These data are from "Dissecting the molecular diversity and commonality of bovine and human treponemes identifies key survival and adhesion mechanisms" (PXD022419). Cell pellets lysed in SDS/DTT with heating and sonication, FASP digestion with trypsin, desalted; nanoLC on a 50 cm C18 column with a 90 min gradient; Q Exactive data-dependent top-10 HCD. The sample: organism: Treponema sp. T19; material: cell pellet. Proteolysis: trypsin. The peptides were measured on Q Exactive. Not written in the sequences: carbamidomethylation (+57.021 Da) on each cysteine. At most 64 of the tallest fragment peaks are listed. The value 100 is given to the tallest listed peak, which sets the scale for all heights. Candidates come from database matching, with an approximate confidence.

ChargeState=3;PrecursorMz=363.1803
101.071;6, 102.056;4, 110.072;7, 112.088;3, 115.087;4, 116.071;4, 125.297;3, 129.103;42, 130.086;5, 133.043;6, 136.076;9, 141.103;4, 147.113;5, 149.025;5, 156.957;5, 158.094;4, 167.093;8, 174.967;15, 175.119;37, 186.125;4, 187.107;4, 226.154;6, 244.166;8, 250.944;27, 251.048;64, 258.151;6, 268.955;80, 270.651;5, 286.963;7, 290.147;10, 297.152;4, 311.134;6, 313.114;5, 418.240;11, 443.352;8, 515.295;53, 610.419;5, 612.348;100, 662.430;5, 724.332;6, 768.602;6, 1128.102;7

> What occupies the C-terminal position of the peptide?
Arginine, R.

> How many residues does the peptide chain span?
It contains 9 residues.

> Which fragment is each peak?
112.088 (immonium R-NH3) | 158.094 (y1-NH3+) | 175.119 (y1+) | 258.151 (y4++) | 290.147 (y2+) | 313.114 (b3-CH4SO+) | 418.240 (y3+) | 515.295 (y4+) | 612.348 (y5+)

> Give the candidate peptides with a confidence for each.
M(ox)NDVPPKDR
Confidence in the match: very strong, 98%

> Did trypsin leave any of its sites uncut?
Yes, 1; the enzyme did not cut after K7.

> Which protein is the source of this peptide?
Putative sugar transporter subunit: ATP-binding component of ABC superfamily transporter (ycjV, A0A0B7H0P6, Treponema phagedenis), residues 68 to 76 (not unique: other genes encoding it, 4).

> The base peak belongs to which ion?
The ion y5+ accounts for m/z 612.348: the last 5 residues (PPKDR), charge 1+.